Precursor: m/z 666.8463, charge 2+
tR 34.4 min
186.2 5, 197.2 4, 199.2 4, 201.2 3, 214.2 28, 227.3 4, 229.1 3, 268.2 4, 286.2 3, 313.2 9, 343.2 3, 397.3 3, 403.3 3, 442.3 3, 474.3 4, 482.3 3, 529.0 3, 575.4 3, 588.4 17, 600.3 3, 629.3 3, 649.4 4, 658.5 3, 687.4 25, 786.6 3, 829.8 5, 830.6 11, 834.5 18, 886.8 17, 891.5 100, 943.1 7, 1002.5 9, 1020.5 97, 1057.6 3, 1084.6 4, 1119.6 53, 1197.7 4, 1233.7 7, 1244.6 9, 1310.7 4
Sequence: VNVEGFVNAVER
Assignment confidence: high, 99%
Alternative assignments: n/a
Elemental formula: C58H93N17O19
Measured neutral mass: 1331.678 Da
Peaks accounted for: 403.3 y3, 474.3 y4, 588.4 y5, 687.4 y6, 834.5 y7, 891.5 y8, 1020.5 y9, 1119.6 y10, 1233.7 y11, 214.2 b2, 313.2 b3, 442.3 b4, 286.2 y2-H2O, 1002.5 y9-H2O, 197.2 b2-NH3, 482.3 b5-NH3, 629.3 b6-NH3, 186.2 a2

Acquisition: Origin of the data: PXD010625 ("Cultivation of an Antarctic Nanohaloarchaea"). The study cultivates the Antarctic nanohaloarchaeon Candidatus Nanohaloarchaeum antarcticus and shows it depends on the haloarchaeal host Halorubrum lacusprofundi. Proteomics of an enrichment co-culture rich in the nanohaloarchaeon assessed its metabolic pathways and the very large SPEARE protein. Protein from one culture was separated by gel electrophoresis into molecular-weight slices, and each slice was analysed. Sample details: run type: fraction series; organism: Candidatus Nanohaloarchaeum antarcticus with Halorubrum lacusprofundi (enrichment co-culture); material: cells (whole cell protein extract); extract: SDS-PAGE gel slice, in-gel trypsin digest; fraction: gel slice below 52 kDa. The peptides result from digestion with trypsin. Acquisition instrument: Orbitrap Fusion Lumos. MS2 resolution: low (0.5 m/z tolerance).